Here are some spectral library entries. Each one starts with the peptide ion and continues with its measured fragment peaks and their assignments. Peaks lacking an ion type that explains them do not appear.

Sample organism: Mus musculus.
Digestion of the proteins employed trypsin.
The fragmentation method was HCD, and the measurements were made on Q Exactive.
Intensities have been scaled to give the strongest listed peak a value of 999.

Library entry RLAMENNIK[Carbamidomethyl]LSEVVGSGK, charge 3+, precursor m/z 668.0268
```
    147.1121 ... 604 y1
    186.1228 ... 478 y2-H2O
    204.1332 ... 288 y2
    291.1653 ... 227 y3
    348.1864 ... 555 y4
    447.2552 ... 255 y5
    546.3226 ... 185 y6
    715.3528 ... 371 b6
    728.8783 ... 286 b12^2
    762.3973 ... 648 y8
    801.4006 ... 184 a7
    829.3949 ... 999 b7
    875.4807 ... 681 y9
    914.4854 ... 462 y17-H2O^2
    942.4803 ... 580 b8
    1060.5956 ... 407 y10
```
Est. probability: 0.90

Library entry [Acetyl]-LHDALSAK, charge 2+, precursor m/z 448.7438
```
    84.0809 ... 813 immonium K-NH3
    86.0965 ... 665 immonium L/I
    110.0710 ... 635 immonium H
    128.1064 ... 574 a1
    129.1017 ... 999 y1-H2O
    130.0856 ... 419 y1-NH3
    131.0808 ... 208 internal-SA-CO
    147.1120 ... 583 y1
    159.0758 ... 153 internal-SA
    218.1489 ... 194 y2
    253.0919 ... 128 internal-HD
    275.1492 ... 284 b2-H2O
    305.1806 ... 301 y3
    371.1967 ... 592 y7^2
    390.1762 ... 128 b3-H2O
    439.7388 ... 154 parent-H2O^2
    461.2128 ... 191 b4-H2O
    489.3006 ... 179 y5
    604.3283 ... 611 y6
    741.3846 ... 116 y7
```
Est. probability: 0.90

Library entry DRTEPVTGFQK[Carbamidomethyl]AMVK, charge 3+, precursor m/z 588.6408
```
    129.1017 ... 202 y1-H2O
    130.0857 ... 228 y1-NH3
    147.1120 ... 246 y1
    246.1804 ... 110 y2
    300.1417 ... 182 b5^2
    448.2576 ... 139 y4
    502.2239 ... 999 b4
    599.2760 ... 288 b5
    633.3735 ... 200 y5
    670.3495 ... 295 a6
    694.3500 ... 160 b12^2
    698.3449 ... 435 b6
    744.4049 ... 110 y6-NH3
    761.4310 ... 131 y6
    856.4127 ... 287 b8
    965.5204 ... 241 y8
    1066.5686 ... 205 y9
```
Est. probability: 0.90